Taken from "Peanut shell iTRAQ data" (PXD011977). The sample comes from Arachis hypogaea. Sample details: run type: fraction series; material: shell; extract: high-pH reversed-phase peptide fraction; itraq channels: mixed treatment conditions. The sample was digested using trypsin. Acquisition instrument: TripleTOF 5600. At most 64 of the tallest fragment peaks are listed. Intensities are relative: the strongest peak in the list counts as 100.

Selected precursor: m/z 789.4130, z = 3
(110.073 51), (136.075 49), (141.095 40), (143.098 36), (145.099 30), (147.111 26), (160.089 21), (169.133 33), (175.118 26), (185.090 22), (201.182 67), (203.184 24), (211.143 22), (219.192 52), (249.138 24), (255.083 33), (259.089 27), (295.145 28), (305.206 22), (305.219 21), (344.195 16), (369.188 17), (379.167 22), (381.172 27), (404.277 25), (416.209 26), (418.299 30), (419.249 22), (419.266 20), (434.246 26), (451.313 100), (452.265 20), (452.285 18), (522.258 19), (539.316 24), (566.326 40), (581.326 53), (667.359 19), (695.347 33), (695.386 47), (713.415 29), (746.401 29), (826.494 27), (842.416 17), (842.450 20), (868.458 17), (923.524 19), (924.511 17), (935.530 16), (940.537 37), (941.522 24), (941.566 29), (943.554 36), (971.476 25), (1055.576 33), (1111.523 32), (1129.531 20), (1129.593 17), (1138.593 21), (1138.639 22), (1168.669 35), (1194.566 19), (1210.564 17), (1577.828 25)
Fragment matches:
| m/z | ion |
|---|---|
| 451.313 | y1 |
| 713.415 | y3 |
| 826.494 | y4 |
| 1138.639 | y7 |
| 452.285 | b1 |
| 566.326 | b2 |
| 842.450 | b4 |
| 971.476 | b5 |
| 1129.531 | b7 |
| 1111.523 | b7-H2O |
| 667.359 | a3 |
Best candidate: (itraq8)-FNEFEGTVPSQLFDK(itraq8)
Assignment confidence: 99%
Precursor mass error: -10.3 ppm | Intensity explained: 19%